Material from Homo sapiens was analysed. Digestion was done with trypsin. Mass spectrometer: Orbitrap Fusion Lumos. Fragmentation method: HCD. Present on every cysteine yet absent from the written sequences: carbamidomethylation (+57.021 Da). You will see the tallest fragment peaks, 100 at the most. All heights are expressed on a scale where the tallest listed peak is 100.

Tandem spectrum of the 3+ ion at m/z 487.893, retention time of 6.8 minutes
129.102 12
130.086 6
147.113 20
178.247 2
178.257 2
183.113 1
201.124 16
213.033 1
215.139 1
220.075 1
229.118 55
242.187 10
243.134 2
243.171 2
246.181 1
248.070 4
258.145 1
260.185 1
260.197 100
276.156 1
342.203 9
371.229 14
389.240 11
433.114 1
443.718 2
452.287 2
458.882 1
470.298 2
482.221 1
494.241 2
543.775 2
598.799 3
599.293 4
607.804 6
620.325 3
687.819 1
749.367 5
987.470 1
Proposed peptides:
1. SCQVTHEGSTVEK (99%)
Modifications: only the fixed ones | Calculated mass: 1460.6566 Da | Intensity explained: 25% | Bonds covered: 9 of 12 | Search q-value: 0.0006 | Termini: one end was not made by the enzyme | Order not shown by the fragments: G8-V11
Peak labels:
129.102	y1-H2O
130.086	y1-NH3
147.113	y1
220.075	a2
248.070	b2
258.145	y2-H2O
276.156	y2
443.718	y8^2+
458.882	y12^3+
482.221	p-NH3^3+
494.241	y9^2+
543.775	y10^2+
598.799	y11-H2O^2+
599.293	y11-NH3^2+
607.804	y11^2+
620.325	y6
687.819	y12^2+
749.367	y7
987.470	y9